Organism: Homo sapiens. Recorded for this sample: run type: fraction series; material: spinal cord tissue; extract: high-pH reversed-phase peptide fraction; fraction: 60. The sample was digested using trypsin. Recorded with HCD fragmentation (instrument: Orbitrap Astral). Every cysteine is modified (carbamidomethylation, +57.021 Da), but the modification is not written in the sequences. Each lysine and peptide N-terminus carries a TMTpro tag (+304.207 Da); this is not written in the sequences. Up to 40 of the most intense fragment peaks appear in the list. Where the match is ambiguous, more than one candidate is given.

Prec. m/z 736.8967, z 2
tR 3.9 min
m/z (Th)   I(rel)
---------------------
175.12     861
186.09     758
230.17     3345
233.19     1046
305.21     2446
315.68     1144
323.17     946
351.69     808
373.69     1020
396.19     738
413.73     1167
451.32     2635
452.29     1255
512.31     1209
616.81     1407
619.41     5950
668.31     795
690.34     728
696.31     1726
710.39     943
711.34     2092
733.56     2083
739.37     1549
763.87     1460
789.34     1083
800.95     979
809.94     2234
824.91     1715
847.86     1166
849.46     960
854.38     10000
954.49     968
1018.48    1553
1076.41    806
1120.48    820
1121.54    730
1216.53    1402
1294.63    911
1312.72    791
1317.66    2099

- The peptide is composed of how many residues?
  The peptide is 8 residues long.

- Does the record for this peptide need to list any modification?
  None.

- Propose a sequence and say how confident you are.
  FGDDDPAK (95%)

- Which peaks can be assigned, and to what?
  b5: 854.38
y3: 619.41
y1: 451.32
cleaved tag: 305.21
b4: 739.37
b1: 452.29
y5: 849.46